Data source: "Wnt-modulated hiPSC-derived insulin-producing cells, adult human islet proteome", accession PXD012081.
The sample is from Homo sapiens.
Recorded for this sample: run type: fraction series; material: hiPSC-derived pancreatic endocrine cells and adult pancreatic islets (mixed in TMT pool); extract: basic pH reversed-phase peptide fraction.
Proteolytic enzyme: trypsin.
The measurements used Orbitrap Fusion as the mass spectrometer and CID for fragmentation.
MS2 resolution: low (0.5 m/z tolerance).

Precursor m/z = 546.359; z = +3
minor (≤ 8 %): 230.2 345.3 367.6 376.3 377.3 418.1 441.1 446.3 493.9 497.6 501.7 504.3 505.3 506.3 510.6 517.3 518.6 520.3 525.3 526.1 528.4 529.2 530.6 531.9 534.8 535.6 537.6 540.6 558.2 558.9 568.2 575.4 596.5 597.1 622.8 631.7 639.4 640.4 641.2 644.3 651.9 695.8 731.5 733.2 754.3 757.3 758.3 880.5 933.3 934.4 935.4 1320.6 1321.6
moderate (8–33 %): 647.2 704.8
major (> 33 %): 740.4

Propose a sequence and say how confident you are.
[TMT6plex]-DTVVLFK[TMT6plex]K[TMT6plex]
Certainty: 90%
Other candidates: [TMT6plex]-DVISLK[TMT6plex]FK[TMT6plex] (prob. 10%)
More than one sequence is compatible with the scan.

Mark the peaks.
376.3 [y(1)] | 441.1 [y(3)++] | 497.6 [y(4)++] | 596.5 [y(6)++] | 647.2 [y(7)++] | 345.3 [b(1)] | 446.3 [b(2)] | 644.3 [b(4)] | 631.7 [b(7)++] | 540.6 [parent-H2O+++] | 377.3 [y(1) 13C]

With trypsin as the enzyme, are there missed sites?
Yes, 1: after K7.

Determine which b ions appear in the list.
b1, b2, b4 and b7.

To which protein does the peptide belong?
Protein disulfide-isomerase A2 (PDIA2, Q13087), residues 219 to 226.